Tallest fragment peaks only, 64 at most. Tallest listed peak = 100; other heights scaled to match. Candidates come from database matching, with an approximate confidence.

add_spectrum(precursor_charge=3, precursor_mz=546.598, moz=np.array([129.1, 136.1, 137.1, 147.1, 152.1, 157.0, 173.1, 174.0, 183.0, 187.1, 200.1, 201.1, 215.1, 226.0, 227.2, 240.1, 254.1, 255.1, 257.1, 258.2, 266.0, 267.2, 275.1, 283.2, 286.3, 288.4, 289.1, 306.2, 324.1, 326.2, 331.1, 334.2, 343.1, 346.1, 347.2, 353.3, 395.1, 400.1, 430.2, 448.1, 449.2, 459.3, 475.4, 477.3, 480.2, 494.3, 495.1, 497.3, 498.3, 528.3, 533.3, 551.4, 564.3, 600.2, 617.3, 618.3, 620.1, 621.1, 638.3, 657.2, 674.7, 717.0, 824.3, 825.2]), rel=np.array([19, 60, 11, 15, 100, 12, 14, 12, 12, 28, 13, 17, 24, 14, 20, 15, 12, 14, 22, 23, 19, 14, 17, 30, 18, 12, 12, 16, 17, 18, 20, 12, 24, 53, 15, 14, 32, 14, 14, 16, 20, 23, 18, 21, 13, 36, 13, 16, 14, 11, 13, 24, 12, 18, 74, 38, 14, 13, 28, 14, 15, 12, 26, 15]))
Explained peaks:
y1 147.1
y2 275.1
y3 346.1
y4 459.3
y6 617.3
y2-H2O 257.1
y5-H2O 528.3
b3-H3PO4 266.0
b5-H3PO4 494.3
b9-H3PO4 824.3
b4-H3PO4 or b8-H2O²⁺ 395.1
y6 13C 618.3
b9-H3PO4 13C 825.2
Ranked matches:
  VS(ph)PEVGSADVASIAQK, 90%
  VSPEVGS(ph)ADVASIAQK, 10%
These differ only in where the modification sits.
Chemical formula: C66H113N18O28P

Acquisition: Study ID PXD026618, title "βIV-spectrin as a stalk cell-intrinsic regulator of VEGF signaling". The origin of the sample is Mus musculus. Conditions of this sample: material: endothelial cells; extract: phosphopeptide enrichment, TiO2. Spectra were acquired on Orbitrap Fusion Lumos. Low-resolution MS/MS; allow 0.5 m/z on fragment masses.